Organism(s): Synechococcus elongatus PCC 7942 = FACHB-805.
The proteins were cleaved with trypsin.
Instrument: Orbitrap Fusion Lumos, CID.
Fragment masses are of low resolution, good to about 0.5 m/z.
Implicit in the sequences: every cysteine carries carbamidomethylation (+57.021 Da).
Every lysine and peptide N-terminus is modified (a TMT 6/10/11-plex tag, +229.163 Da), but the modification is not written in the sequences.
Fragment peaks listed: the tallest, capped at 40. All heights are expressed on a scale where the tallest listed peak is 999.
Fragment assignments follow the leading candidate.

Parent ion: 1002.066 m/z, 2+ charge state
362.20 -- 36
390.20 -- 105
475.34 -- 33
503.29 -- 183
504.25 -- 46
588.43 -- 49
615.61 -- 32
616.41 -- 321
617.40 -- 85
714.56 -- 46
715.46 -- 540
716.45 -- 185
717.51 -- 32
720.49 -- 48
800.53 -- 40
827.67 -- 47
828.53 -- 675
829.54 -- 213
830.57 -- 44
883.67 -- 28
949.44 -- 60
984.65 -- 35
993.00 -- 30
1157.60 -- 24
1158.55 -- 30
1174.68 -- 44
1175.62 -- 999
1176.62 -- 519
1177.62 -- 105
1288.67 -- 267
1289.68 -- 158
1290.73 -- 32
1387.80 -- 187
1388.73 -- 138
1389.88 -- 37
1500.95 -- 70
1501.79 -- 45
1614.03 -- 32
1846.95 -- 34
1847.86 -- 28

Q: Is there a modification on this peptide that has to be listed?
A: No, there is none to report.

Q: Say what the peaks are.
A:
mz,ion
720.49,y4
949.44,y6
1175.62,y8
1288.67,y9
1387.80,y10
1500.95,y11
1614.03,y12
390.20,b1
503.29,b2
616.41,b3
715.46,b4
828.53,b5
1157.60,y8-H2O
1158.55,y8-NH3
362.20,a1
475.34,a2
588.43,a3
800.53,a5
993.00,p-H2O++
504.25,b2 iso1
617.40,b3 iso1
716.45,b4 iso1
829.54,b5 iso1
1176.62,y8 iso1
1289.68,y9 iso1
1388.73,y10 iso1
1501.79,y11 iso1

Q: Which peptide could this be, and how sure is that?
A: CLIVIPETQSQEK (99%)

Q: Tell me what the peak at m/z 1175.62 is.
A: m/z 1175.62 is assigned as y8, that is, the last 8 residues (PETQSQEK), charge 1+.

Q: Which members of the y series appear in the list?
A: y4, y6, y8, y9, y10, y11 and y12.